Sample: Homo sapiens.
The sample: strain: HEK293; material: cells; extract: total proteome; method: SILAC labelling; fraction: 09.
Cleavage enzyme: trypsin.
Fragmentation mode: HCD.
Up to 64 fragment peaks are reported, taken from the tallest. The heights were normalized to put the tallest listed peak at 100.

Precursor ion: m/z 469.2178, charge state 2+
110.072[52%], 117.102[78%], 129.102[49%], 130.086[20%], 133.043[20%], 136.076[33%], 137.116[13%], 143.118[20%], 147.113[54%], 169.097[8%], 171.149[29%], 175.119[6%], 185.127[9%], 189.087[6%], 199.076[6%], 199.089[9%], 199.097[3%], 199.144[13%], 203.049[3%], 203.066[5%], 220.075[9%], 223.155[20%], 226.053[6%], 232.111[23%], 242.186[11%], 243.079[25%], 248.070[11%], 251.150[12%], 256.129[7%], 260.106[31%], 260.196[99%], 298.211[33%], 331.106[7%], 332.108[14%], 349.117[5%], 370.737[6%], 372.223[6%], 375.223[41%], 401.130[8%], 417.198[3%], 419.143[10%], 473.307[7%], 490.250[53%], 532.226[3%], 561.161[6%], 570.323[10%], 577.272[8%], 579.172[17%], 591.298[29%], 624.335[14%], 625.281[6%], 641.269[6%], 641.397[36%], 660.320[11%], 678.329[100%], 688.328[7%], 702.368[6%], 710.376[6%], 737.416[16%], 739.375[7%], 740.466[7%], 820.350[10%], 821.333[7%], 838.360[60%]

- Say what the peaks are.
  147.113 (y1) | 260.196 (y2) | 375.223 (y3) | 490.250 (y4) | 591.298 (y5) | 678.329 (y6) | 838.360 (y7) | 260.106 (b2) | 129.102 (y1-H2O) | 130.086 (y1-NH3) | 242.186 (y2-H2O) | 660.320 (y6-H2O) | 820.350 (y7-H2O) | 821.333 (y7-NH3) | 232.111 (a2) | 189.087 (ST internal) | 220.075 (C[Carbamidomethyl]S-CO internal) | 248.070 (C[Carbamidomethyl]S internal) | 331.106 (C[Carbamidomethyl]ST-H2O internal) | 332.108 (TN[Deamidated]D internal) | 349.117 (C[Carbamidomethyl]ST internal) | 419.143 (STN[Deamidated]D internal) | 133.043 (immonium C(cam))

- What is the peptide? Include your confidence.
  VC[Carbamidomethyl]STN[Deamidated]DLK
Chance of being right: 99%

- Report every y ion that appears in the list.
  y1, y2, y3, y4, y5, y6 and y7.

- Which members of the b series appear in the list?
  b2.

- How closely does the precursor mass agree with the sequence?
  The m/z calculates to 469.2184, so the error is -1.3 ppm.

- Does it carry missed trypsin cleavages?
  No missed cleavages.